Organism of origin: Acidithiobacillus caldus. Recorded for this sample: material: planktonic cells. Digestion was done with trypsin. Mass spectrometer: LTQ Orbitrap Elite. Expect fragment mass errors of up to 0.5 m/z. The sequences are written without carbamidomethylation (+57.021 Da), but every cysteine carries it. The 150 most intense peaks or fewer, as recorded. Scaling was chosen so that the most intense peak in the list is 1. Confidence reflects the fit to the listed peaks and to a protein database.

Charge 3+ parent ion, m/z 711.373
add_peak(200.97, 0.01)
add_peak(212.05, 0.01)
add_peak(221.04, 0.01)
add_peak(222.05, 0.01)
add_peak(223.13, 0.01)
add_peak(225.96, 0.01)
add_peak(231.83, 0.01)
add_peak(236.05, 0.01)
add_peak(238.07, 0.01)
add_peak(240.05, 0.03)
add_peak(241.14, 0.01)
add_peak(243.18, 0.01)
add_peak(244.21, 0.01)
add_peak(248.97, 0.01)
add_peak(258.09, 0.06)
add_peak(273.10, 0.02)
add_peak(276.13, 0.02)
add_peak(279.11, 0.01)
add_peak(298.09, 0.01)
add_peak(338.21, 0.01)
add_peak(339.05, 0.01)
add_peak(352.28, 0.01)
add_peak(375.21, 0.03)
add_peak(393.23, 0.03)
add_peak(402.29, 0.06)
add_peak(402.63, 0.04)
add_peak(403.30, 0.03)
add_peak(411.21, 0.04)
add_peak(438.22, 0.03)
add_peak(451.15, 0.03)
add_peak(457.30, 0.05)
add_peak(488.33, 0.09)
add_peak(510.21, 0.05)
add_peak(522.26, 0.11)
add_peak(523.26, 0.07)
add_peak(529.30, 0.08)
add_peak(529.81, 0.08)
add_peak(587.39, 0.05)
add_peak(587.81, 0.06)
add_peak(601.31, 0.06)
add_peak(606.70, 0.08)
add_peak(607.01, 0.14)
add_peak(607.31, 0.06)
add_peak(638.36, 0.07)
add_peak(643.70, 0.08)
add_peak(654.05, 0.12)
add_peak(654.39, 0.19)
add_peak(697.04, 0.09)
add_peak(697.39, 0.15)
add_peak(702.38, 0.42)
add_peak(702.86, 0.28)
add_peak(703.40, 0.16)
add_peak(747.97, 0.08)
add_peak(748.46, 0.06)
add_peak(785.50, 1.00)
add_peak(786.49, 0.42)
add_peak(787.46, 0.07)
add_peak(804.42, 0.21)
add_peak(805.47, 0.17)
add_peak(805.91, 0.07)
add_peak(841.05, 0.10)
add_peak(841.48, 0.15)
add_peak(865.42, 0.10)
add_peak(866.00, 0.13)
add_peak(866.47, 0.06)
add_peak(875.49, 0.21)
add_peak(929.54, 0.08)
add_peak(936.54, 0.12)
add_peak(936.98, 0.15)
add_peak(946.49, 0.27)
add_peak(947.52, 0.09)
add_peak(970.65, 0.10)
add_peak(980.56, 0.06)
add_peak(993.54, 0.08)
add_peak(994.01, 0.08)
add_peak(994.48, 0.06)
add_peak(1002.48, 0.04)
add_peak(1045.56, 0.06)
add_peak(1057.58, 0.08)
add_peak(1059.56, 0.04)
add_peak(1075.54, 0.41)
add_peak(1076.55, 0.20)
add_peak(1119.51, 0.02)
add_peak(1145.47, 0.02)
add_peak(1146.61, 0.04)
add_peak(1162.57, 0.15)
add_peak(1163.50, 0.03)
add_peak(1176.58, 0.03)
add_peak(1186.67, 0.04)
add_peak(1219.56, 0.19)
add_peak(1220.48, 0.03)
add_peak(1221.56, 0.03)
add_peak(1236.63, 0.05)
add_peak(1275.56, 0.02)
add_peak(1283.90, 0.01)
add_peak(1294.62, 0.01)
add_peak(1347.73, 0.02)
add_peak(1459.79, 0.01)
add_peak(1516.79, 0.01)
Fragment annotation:
375.21 y_3
393.23 y_7 2+
402.63 b_6 2+
457.30 y_8 2+
488.33 y_4
529.30 y_10 2+ or b_9-H2O 2+
587.39 b_4-H2O
601.31 b_11-H2O 2+
654.39 y_18 3+
785.50 y_7
786.49 y_7 isotope
804.42 b_6
875.49 b_7
946.49 b_8
947.52 b_8 isotope
970.65 y_9
980.56 y_18 2+
993.54 b_18 2+
1057.58 y_10
1075.54 b_9
1076.55 b_9 isotope
1162.57 b_10
1163.50 b_10 isotope
1186.67 y_11
1219.56 b_11
1220.48 b_11 isotope
1347.73 b_12
Candidate peptides:
- [+43.0058]-EIYRAQAAESGKPAEIVEK | 90%
Modified residues: carbamylation on the N-terminus | Calculated monoisotopic mass: 2131.0909 Da | Intensity explained: 49% | Cleavages seen: 11 of 18 | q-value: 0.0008 | Taxon: Acidithiobacillus caldus | Measured neutral mass: 2131.097 Da | Residues the ladder does not order: I2-Q6, P13-E15, V17-E18